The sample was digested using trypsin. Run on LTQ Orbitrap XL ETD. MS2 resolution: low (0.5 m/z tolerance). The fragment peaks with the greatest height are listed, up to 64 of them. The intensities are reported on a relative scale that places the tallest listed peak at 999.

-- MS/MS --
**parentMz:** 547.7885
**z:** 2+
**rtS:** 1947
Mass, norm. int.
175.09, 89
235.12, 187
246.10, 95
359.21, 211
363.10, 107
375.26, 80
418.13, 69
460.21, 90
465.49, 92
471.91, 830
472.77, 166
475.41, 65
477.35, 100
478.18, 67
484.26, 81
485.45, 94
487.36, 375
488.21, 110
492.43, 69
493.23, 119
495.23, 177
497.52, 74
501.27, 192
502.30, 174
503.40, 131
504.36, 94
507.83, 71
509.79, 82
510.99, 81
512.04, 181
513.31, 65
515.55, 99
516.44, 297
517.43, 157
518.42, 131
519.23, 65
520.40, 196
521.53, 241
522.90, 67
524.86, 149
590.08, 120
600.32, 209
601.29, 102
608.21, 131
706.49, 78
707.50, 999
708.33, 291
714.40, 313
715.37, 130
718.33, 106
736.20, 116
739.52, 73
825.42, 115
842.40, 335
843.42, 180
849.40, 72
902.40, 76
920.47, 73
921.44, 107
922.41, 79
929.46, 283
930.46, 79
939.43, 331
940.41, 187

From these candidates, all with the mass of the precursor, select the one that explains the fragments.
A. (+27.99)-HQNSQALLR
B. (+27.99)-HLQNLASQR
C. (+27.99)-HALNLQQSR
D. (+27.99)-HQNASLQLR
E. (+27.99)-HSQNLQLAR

Option E. The matched b and y ions number 7 for A, 5 for B, 5 for C, 4 for D and 14 for E.

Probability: 0.85
What each peak is: {"175.09": "y1", "235.12": "b2-H2O", "246.10": "y2", "359.21": "y3", "363.10": "b3-H2O", "487.36": "y4", "488.21": "y4 iso1", "495.23": "b4", "600.32": "y5", "601.29": "y5 iso1", "608.21": "b5", "714.40": "y6", "715.37": "y6 iso1", "718.33": "b6-H2O", "736.20": "b6", "825.42": "y7-NH3", "842.40": "y7", "843.42": "y7 iso1", "849.40": "b7", "902.40": "b8-H2O", "920.47": "b8", "929.46": "y8", "930.46": "y8 iso1"}